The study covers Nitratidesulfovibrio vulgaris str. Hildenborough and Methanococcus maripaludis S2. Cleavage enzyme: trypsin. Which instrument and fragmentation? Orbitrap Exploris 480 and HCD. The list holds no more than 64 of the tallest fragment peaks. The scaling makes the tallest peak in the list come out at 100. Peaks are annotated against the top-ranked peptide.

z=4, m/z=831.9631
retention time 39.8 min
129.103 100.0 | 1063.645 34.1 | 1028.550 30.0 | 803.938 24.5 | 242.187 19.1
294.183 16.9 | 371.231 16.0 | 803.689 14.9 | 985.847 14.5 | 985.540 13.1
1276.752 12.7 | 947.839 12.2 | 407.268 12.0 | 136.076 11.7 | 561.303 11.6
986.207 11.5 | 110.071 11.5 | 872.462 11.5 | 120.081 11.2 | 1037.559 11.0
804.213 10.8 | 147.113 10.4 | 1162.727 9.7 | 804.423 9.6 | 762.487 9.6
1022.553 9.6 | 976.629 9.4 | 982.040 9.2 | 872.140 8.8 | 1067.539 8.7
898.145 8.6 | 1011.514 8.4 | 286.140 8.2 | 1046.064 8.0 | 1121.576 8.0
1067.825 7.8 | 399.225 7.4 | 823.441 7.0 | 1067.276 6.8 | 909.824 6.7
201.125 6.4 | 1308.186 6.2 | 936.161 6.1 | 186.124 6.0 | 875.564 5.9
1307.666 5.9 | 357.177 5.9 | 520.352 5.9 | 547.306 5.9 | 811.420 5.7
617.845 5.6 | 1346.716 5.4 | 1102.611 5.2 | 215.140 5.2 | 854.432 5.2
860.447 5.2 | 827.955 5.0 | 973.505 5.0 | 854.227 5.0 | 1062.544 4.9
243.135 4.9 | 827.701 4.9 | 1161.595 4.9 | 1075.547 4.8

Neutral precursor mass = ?
From (m/z − 1.00728) × 4 we get 3323.823 Da.

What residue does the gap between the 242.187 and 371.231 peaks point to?
The gap is 129.044, which matches glutamate (E), residue mass 129.043.

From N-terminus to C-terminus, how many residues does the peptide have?
Residues: 30.

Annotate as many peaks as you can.
y1-H2O = 129.10 | y9 = 1063.65 | y28+++ = 1028.55 | y29++++ isotope = 803.94 | b2 = 242.19 | y2 = 294.18 | b3 = 371.23 | y29++++ = 803.69 | y27+++ = 985.54 | y11 = 1276.75 | y26+++ = 947.84 | y3 = 407.27 | b10++ = 561.30 | imm. H = 110.07 | imm. F = 120.08 | y19-NH3++ = 1037.56 | y1 = 147.11 | y10 = 1162.73 | y6 = 762.49 | y18++ = 982.04 | y24+++ = 872.14 | b25+++ = 898.15 | y19++ = 1046.06 | y25+++ = 909.82 | internal SI = 201.13 | internal GK = 186.12 | y7 = 875.56 | internal EIN = 357.18 | y4 = 520.35 | b11++ = 617.85 | b25++ = 1346.72 | y20++ = 1102.61 | internal TI = 215.14 | parent-NH3++++ isotope = 827.96 | b27+++ = 973.51 | internal EI = 243.14 | parent-NH3++++ = 827.70

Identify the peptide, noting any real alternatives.
1. IKEINLGTDHIQGEDGKSINVSTIEIILFK (confidence 99%)